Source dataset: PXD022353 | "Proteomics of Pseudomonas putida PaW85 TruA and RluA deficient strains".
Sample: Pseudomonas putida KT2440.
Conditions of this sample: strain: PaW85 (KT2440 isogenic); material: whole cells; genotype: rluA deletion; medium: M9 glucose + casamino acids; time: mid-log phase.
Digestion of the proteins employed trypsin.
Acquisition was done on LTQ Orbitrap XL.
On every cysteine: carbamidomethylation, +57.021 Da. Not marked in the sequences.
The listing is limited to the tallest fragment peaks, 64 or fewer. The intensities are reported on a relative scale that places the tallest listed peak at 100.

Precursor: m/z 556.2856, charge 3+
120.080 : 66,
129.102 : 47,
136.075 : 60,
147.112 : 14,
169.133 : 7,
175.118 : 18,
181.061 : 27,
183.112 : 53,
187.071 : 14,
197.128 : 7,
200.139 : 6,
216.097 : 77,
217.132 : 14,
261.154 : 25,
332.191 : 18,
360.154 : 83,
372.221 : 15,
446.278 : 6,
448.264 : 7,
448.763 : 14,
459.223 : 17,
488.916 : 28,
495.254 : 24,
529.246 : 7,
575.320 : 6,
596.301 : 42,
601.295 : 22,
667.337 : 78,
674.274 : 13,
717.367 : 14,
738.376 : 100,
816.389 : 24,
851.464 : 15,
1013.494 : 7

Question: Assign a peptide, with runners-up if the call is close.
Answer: SQPFDVAALAATYANK - confident

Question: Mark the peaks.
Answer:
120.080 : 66 Imm-F,
129.102 : 47 y1-H2O,
136.075 : 60 Imm-Y,
147.112 : 14 y1,
169.133 : 7 n/a,
175.118 : 18 n/a,
181.061 : 27 n/a,
183.112 : 53 n/a,
187.071 : 14 n/a,
197.128 : 7 n/a,
200.139 : 6 n/a,
216.097 : 77 b2,
217.132 : 14 n/a,
261.154 : 25 y2,
332.191 : 18 y3,
360.154 : 83 int(PFD),
372.221 : 15 n/a,
446.278 : 6 n/a,
448.264 : 7 n/a,
448.763 : 14 n/a,
459.223 : 17 int(PFDV),
488.916 : 28 n/a,
495.254 : 24 y4,
529.246 : 7 n/a,
575.320 : 6 n/a,
596.301 : 42 y5,
601.295 : 22 int(PFDVAA),
667.337 : 78 y6,
674.274 : 13 n/a,
717.367 : 14 y14-H2O^2,
738.376 : 100 y7,
816.389 : 24 b8,
851.464 : 15 y8,
1013.494 : 7 n/a

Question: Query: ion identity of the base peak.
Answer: The signal at m/z 738.376 corresponds to y7, namely the last 7 residues (AATYANK), charge 1+.

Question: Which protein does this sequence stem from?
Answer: Adenosine 5'-phosphosulfate reductase (cysH, Q88KG2), residues 2 to 17.

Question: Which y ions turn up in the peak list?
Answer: y1, y2, y3, y4, y5, y6, y7 and y8.

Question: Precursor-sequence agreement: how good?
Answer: Error -0.8 ppm vs. calculated m/z 556.2860.